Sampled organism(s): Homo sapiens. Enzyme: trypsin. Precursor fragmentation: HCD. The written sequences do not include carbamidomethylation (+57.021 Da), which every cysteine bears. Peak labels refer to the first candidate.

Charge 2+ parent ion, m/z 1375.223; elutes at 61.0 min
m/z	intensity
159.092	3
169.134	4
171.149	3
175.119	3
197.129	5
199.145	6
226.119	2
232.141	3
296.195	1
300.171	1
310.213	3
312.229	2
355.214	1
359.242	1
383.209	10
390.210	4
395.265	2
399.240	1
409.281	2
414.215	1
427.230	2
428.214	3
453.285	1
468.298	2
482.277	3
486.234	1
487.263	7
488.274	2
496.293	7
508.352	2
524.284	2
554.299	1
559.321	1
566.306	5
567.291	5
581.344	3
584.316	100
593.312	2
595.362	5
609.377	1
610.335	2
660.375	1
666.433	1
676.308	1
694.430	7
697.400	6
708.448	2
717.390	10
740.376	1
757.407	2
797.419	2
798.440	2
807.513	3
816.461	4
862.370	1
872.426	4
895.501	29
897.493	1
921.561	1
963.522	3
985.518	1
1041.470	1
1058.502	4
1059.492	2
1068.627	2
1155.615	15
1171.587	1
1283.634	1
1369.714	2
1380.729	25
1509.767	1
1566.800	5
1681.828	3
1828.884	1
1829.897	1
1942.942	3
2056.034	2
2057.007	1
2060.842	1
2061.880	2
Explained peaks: 175.119 is y1 +R, 232.141 is y2 +G, 390.210 is y4 +GT, 487.263 is y5 +P, 584.316 is y6 +P, 697.400 is y7 +L, 895.501 is y9 +PT, 1155.615 is y11 +PY, 1380.729 is y13 +PQ, 1509.767 is y14 +E, 1566.800 is y15 +G, 1681.828 is y16 +D, 1828.884 is y17 +F, 1942.942 is y18 +N, 2056.034 is y19 +L, 199.145 is b2 +VV, 312.229 is b3 +L, 409.281 is b4 +P, 508.352 is b5 +V, 694.430 is b6 +W, 807.513 is b7 +L, 921.561 is b8 +N, 1068.627 is b9 +F, 1369.714 is b12 +DGE, 566.306 is y6-H2O, 567.291 is y6-NH3, 171.149 is a2, 666.433 is a6, 169.134 is internal PV-CO, 197.129 is internal PV, 226.119 is internal PQ, 300.171 is internal WL, 310.213 is internal VLP, 383.209 is internal PVW, 399.240 is internal VWL, 414.215 is internal WLN, 486.234 is internal PQPY, 496.293 is internal LPVW, 610.335 is internal PVWLN, 757.407 is internal PVWLNF, 159.092 is imm W, 1829.897 is y17 isotope
Sequence: VVLPVWLNFDGEPQPYPTLPPGTGR
Match confidence: very high, 99%
PTMs: none
Formula: C130H193N31O35
Calculated monoisotopic mass: 2748.4275 Da
Protein: von Hippel-Lindau disease tumor suppressor (VHL, P40337)
Measured neutral mass: 2748.431 Da